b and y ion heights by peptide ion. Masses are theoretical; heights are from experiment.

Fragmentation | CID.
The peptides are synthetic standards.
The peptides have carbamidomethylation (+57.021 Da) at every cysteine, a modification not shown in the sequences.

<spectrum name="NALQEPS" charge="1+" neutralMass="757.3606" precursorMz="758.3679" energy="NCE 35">
<mz_values>299.171 332.145 427.230 460.204 556.273 573.288 653.325</mz_values>
<intensity_values>7 1 6 6 100 4 3</intensity_values>
<annotation>"b3" "y3" "b4" "y4" "b5" "y5" "b6"</annotation>
</spectrum>

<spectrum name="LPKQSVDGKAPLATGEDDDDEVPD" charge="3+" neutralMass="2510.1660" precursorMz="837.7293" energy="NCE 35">
<mz_values>653.398 768.425 872.381 1026.990 1091.511 1141.045</mz_values>
<intensity_values>2 2 1 2 4 100</intensity_values>
<annotation>"b6" "b7" "y17++" "b20++" "b21++" "b22++"</annotation>
</spectrum>

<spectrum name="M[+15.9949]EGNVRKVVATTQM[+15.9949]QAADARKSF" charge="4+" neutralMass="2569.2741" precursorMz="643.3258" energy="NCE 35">
<mz_values>253.118 277.085 304.679 362.193 397.711 416.211 433.230 434.899 448.150 457.222 465.745 477.586 490.905 497.259 514.584 515.279 526.597 537.314 550.798 569.284 570.777 580.630 592.963 601.322 608.352 616.642 623.328 634.806 675.362 685.330 703.319 708.385 715.875 723.378 730.697 735.854 746.399 765.406 771.372 773.395 789.392 794.416 802.406 808.420 820.907 831.414 853.422 865.453 870.441 930.483 981.972 993.511</mz_values>
<intensity_values>3 3 16 6 6 9 9 3 3 6 25 3 3 6 6 16 12 6 6 19 16 6 22 3 31 9 100 28 3 12 9 9 25 19 6 31 6 66 53 19 22 38 16 28 66 6 12 22 16 3 12 6</intensity_values>
<annotation>"y2" "b2" "y5++" "y6++" "y7++" "b7++" "y8++" "b12+++" "b4" "y12+++" "b8++" "b13+++" "y13+++" "y9++" "y14+++" "b9++" "b14+++" "y4" "b10++" "b15+++" "y10++" "y16+++" "b16+++" "b11++" "y5" "b17+++" "y17+++" "y11++" "y18+++" "y12++" "b6" "y19+++" "b13++" "y6" "b20+++" "y13++" "y20+++" "y21+++" "y14++" "b21+++" "b14++" "y7" "b22+++" "y22+++" "y15++" "b7" "b15++" "y8" "y16++" "b8" "b18++" "y9"</annotation>
</spectrum>

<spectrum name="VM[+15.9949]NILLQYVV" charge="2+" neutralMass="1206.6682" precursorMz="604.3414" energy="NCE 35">
<mz_values>217.155 380.218 474.238 508.277 587.322 621.361 700.406 734.445 828.465 847.529 991.528 1090.597</mz_values>
<intensity_values>14 38 38 81 100 33 76 19 71 5 57 14</intensity_values>
<annotation>"y2" "y3" "b4" "y4" "b5" "y5" "b6" "y6" "b7" "y7" "b8" "b9"</annotation>
</spectrum>

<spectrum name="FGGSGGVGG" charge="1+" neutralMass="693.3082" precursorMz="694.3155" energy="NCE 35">
<mz_values>346.172 406.172 433.204 463.194 490.226 547.247 562.262 619.283</mz_values>
<intensity_values>4 6 6 11 17 4 100 28</intensity_values>
<annotation>"y5" "b5" "y6" "b6" "y7" "y8" "b7" "b8"</annotation>
</spectrum>

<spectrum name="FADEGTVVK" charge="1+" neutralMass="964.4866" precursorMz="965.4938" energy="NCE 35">
<mz_values>334.140 345.250 446.297 463.182 503.319 520.204 621.251 632.361 720.320 747.388 818.425 819.388</mz_values>
<intensity_values>9 10 6 7 37 5 12 100 31 26 4 19</intensity_values>
<annotation>"b3" "y3" "y4" "b4" "y5" "b5" "b6" "y6" "b7" "y7" "y8" "b8"</annotation>
</spectrum>